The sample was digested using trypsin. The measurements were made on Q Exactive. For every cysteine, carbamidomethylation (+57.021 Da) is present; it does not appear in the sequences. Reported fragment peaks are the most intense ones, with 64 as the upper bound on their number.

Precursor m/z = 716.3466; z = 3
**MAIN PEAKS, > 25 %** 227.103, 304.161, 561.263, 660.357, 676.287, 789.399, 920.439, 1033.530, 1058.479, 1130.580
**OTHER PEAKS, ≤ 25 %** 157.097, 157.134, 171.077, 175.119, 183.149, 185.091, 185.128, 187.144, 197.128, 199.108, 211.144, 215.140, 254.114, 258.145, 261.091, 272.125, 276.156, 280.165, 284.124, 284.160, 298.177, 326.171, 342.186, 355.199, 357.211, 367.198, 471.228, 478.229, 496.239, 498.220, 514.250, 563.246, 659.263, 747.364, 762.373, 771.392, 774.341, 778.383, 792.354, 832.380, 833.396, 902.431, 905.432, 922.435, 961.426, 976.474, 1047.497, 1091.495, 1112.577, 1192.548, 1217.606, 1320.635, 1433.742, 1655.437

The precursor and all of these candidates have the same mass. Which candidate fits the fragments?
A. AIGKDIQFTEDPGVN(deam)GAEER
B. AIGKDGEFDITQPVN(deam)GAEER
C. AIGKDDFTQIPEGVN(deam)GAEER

C, i.e. AIGKDDFTQIPEGVN(deam)GAEER. Matched b and y ions stand at 7 for A, 6 for B and 11 for C.

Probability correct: 99%
Fragment assignments: 157.134 (a2) | 175.119 (y1) | 185.128 (b2) | 272.125 (internal GVN(deam)) | 284.124 (internal PEG) | 304.161 (y2) | 498.220 (internal PEGVN(deam)) | 561.263 (y5) | 659.263 (y6-NH3) | 676.287 (y6) | 747.364 (b7) | 832.380 (y8) | 922.435 (b18^2) | 961.426 (y9) | 976.474 (b9) | 1058.479 (y10)